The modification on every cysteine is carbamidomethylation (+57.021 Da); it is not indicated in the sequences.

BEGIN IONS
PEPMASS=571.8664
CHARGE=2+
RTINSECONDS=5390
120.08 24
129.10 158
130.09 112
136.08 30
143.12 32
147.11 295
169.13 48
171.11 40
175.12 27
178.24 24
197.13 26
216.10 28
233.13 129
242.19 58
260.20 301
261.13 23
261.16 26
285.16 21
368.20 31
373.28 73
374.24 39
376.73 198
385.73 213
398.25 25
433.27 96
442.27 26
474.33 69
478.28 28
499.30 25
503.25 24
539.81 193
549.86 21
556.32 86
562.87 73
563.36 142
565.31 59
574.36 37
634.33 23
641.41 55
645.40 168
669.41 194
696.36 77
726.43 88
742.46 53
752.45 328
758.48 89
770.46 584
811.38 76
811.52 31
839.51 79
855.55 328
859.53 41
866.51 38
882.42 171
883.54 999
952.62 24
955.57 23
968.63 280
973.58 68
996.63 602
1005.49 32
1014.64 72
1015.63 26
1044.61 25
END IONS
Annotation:
147.11	y1 +K
260.20	y2 +L
373.28	y3 +L
474.33	y4 +T
398.25	b3 +RIQ
499.30	b4 +T
556.32	b5 +G
669.41	b6 +I
770.46	b7 +T
385.73	b7(2+)
883.54	b8 +L
442.27	b8(2+)
996.63	b9 +L
129.10	y1-H2O
130.09	y1-NH3
242.19	y2-H2O
752.45	b7-H2O
376.73	b7-H2O(2+)
866.51	b8-NH3
433.27	b8-H2O(2+)
641.41	a6
742.46	a7
855.55	a8
968.63	a9
562.87	prec-H2O(2+)
563.36	prec-NH3(2+)
143.12	internal GI-CO
171.11	internal GI
Proposed sequence: RIQTGITLLK
P(correct): 99%
Molecular formula: C51H95N15O14
Explained intensity: 74%
Backbone bonds with an ion: 7 of 9
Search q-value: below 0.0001
Protein: Vitellogenin-1 (vit-1, P55155)
Location: 741-750
Stretches of unproven order: R1-Q3

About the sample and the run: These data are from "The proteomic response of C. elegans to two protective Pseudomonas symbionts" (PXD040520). Source organism: Caenorhabditis elegans. Experimental condition: material: whole body; genotype: wild type; treatment: Pseudomonas lurida MYb11; time: 12 h post L4 (young adult); medium: peptone-free medium plates. Digest: trypsin. Fragment spectra were generated by HCD and measured on Orbitrap Fusion Lumos.